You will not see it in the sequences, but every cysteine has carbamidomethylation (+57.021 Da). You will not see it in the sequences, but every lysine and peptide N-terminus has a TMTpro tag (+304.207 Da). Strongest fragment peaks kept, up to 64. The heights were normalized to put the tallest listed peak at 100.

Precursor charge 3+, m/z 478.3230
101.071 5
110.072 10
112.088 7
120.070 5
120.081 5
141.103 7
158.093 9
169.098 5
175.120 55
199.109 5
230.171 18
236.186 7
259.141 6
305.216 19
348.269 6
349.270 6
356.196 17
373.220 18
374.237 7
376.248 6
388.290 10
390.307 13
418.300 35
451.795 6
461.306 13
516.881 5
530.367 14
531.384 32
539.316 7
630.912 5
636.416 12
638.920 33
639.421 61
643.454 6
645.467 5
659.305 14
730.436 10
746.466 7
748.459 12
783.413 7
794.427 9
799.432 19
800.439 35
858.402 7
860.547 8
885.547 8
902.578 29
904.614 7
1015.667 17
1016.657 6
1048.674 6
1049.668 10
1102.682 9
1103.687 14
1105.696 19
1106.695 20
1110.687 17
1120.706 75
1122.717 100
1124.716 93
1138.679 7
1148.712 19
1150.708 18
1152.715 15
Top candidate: ILPKPTR [good]
Modified residues: only the fixed ones; Calculated mass: 1431.9423 Da; Backbone bonds with an ion: 4 of 6; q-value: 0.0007; Protein's organism: Mus musculus; Precursor neutral mass: 1431.947 Da
Ions assigned: y1 at 175.120, y3 at 373.220, y5 at 902.578, y5++ at 451.795, y6 at 1015.667, b1 at 418.300, b2 at 531.384, y1-NH3 at 158.093, y2-NH3 at 259.141, y3-NH3 at 356.196, y5-NH3 at 885.547, a1 at 390.307, imm(R-NH3) at 112.088, cleaved tag at 305.216

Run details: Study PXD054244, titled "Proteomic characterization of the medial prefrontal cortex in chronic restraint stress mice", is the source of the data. Organism of origin: Mus musculus. Conditions of this sample: material: medial prefrontal cortex. Proteins were subjected to digestion with trypsin. Data acquired on Orbitrap Fusion Lumos.